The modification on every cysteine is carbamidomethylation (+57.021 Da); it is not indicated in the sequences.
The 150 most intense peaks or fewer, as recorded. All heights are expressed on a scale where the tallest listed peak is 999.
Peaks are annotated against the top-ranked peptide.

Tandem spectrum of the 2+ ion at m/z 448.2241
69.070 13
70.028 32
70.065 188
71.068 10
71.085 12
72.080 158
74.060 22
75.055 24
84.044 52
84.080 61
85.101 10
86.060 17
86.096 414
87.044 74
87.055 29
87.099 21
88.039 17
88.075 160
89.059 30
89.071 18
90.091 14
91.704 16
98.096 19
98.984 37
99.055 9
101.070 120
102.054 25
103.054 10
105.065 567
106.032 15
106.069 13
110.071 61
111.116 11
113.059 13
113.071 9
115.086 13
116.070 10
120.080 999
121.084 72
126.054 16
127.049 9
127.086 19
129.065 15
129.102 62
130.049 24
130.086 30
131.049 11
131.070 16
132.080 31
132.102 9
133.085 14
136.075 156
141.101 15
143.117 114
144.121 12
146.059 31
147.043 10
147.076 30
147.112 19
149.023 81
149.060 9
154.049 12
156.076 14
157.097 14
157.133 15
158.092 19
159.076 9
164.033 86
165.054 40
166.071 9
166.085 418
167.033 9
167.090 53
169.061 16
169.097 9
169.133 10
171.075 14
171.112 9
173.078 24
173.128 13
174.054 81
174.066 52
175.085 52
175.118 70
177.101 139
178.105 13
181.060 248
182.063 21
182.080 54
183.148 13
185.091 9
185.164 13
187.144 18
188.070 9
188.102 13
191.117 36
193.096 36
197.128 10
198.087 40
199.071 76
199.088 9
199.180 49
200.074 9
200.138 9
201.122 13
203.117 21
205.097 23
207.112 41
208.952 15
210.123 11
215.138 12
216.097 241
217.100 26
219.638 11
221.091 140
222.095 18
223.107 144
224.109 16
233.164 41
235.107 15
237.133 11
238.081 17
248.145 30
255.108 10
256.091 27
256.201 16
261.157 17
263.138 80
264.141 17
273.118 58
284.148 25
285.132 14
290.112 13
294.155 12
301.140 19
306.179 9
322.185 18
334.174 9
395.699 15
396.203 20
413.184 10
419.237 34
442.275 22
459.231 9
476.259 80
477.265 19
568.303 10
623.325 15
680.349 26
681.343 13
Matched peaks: P immonium at 70.07; P immonium isotope at 71.07; Q-NH3 immonium at 84.04; Q immonium at 101.07; F immonium at 120.08; F immonium isotope at 121.08; y1-NH3 at 158.09; y1 at 175.12; a2 at 188.10; b2-H2O at 198.09; b2-NH3 at 199.07; b2-H2O isotope at 199.09; b2-NH3 isotope at 200.07; b2 at 216.10; b2 isotope at 217.10; b3-H2O at 255.11; b3-NH3 at 256.09; b3 at 273.12; y2 at 322.19; y3 at 419.24; y4-NH3 at 459.23; y4 at 476.26; y4 isotope at 477.27; y5 at 623.33; y6 at 680.35
Matches:
1. SQGFGPFR, probability 0.85
2. other, probability 0.15
Calculated mass: 894.4348 Da; Matched intensity: 30%; Bond coverage: 6 of 7; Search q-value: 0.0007; Measured neutral mass: 894.434 Da; Termini: one end was not made by the enzyme; Stretches of unproven order: S1-Q2

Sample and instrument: For digestion, trypsin was used. Which fragmentation method? HCD.